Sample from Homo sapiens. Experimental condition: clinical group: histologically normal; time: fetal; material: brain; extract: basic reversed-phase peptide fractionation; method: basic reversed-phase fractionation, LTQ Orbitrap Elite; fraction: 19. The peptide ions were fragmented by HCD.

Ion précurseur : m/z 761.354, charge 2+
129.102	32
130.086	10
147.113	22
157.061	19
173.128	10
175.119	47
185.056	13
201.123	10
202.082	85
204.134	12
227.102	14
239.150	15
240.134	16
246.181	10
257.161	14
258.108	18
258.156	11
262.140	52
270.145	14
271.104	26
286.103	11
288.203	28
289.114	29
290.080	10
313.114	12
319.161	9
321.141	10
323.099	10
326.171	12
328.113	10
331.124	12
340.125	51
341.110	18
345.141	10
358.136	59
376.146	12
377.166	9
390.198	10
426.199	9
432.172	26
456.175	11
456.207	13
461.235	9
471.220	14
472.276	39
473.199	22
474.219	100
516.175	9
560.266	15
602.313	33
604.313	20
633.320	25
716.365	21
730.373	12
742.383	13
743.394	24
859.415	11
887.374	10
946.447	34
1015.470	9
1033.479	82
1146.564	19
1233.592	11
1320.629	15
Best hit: SNSSISSEQKPDDK (firm)
PTMs: none | Theoretical neutral mass: 1520.6954 Da | Explained intensity: 58% | Bonds covered: 12 of 13 | Protein's organism: Homo sapiens | Measured neutral mass: 1520.693 Da
Peaks accounted for: y(4) 474.219, b(2) 202.082, y(9) 1033.479, b(4)-H2O 358.136, y(2) 262.140, y(8) 946.447, y(5) 602.313, y(1)-H2O 129.102, b(3) 289.114, internal-SSEQ 432.172, b(3)-H2O 271.104, y(1) 147.113, y(10) 1146.564, internal-EQ 258.108, y(12) 1320.629, b(5)-H2O 471.220, internal-QK 257.161, y(4)-H2O 456.207, b(2)-NH3 185.056, y(6) 730.373, b(4) 376.146, y(7) 859.415, y(11) 1233.592, internal-SI 201.123, internal-SEQ 345.141, internal-PDD 328.113, internal-SI-CO 173.128, y(1)-NH3 130.086, y(9)-H2O 1015.470, y(3) 377.166